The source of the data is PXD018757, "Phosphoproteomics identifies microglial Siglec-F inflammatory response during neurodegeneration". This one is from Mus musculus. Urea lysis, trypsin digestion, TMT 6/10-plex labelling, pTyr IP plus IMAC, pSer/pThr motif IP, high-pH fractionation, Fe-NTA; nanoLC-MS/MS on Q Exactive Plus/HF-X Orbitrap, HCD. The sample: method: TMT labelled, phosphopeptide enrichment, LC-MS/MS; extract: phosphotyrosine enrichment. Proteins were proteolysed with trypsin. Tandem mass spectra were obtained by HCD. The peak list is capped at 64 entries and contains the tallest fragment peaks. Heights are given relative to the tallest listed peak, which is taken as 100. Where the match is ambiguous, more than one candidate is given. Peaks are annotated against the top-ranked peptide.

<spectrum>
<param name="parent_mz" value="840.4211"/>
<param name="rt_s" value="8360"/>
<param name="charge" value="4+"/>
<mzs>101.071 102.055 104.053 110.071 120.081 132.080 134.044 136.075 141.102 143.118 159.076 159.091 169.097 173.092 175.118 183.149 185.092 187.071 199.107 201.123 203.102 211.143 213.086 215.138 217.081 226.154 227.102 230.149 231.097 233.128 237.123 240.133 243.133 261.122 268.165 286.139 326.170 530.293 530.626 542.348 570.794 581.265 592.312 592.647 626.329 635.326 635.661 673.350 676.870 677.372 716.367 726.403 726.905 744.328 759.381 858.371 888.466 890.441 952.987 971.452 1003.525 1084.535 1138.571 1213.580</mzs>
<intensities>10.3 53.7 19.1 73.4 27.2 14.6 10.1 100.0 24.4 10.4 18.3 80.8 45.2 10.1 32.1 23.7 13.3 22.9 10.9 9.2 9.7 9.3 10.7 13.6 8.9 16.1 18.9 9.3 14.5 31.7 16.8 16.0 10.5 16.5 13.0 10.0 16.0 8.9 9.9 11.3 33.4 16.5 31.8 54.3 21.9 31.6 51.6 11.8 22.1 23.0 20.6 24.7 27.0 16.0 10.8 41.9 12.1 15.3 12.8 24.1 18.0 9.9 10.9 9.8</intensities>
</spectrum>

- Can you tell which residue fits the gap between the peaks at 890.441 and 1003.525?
  Measured gap 113.084 versus residue mass 113.084: a match to leucine or isoleucine (L/I).

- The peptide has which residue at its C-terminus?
  Arginine [R].

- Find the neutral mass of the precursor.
  That works out to 3357.655 Da: (m/z − 1.00728) × 4.

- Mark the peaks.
  175.12 is y1 +R; 581.27 is y4 +YQD; 744.33 is y5 +Y; 858.37 is y6 +N; 971.45 is y7 +I; 1084.54 is y8 +L; 1213.58 is y9 +E; 542.35 is b3 +[TMT6plex]-LAQ; 890.44 is b6 +MC[Carbamidomethyl]G; 1003.53 is b7 +L; 570.79 is b8 2+ +H; 676.87 is b10 2+ +IV; 726.40 is b11 2+ +V; 530.29 is b12 3+ +H; 592.31 is b14 3+ +AD; 635.33 is b15 3+ +E; 101.07 is imm(Q); 102.06 is imm(E); 104.05 is imm(M); 110.07 is imm(H); 136.08 is imm(Y); 530.63 is b12 3+ iso1; 592.65 is b14 3+ iso1; 635.66 is b15 3+ iso1; 677.37 is b10 2+ iso1; 726.91 is b11 2+ iso1

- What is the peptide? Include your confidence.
  [TMT6plex]-LAQMC[Carbamidomethyl]GLHIVVHADELEELINYYQDR - firm